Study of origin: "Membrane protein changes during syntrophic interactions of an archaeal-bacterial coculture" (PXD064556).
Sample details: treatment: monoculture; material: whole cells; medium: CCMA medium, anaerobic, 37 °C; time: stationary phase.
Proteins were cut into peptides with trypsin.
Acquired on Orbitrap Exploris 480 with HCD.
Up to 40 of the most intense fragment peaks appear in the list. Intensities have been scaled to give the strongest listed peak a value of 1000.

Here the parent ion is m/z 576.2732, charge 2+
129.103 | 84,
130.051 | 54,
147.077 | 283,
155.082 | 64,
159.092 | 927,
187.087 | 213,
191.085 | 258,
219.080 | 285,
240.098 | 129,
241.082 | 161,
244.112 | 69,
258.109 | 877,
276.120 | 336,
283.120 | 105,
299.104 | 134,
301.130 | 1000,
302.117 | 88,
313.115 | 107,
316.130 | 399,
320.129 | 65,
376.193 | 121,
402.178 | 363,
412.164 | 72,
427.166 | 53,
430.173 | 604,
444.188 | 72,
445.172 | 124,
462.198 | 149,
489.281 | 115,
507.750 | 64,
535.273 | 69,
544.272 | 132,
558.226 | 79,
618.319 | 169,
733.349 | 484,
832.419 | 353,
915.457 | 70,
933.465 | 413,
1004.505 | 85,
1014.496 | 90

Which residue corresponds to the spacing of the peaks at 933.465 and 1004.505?
Gap of 71.040 observed, consistent with residue mass 71.037 for alanine (A).

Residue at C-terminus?
Arginine, R.

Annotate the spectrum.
{"376.193": "y4", "489.281": "y5", "618.319": "y6", "733.349": "y7", "832.419": "y8", "933.465": "y9", "1004.505": "y10", "219.080": "b2", "320.129": "b3", "915.457": "y9-H2O", "155.082": "b2-CH4SO", "302.117": "b3-H2O", "191.085": "a2", "544.272": "parent-CH4SO++"}

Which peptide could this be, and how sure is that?
1) M[Oxidation]ATVDELSGGR, probability 0.99

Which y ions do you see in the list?
y4, y5, y6, y7, y8, y9 and y10.

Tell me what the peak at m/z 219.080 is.
Ion: b2. m/z: 219.080. Corresponds to the first 2 residues (MA), charge 1+.

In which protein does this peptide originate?
5,10-methylenetetrahydromethanopterin reductase (mer, Q6M159, Methanococcus maripaludis), residues 77 to 87.

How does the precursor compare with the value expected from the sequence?
The error is +2.6 ppm relative to the theoretical m/z of 576.2717.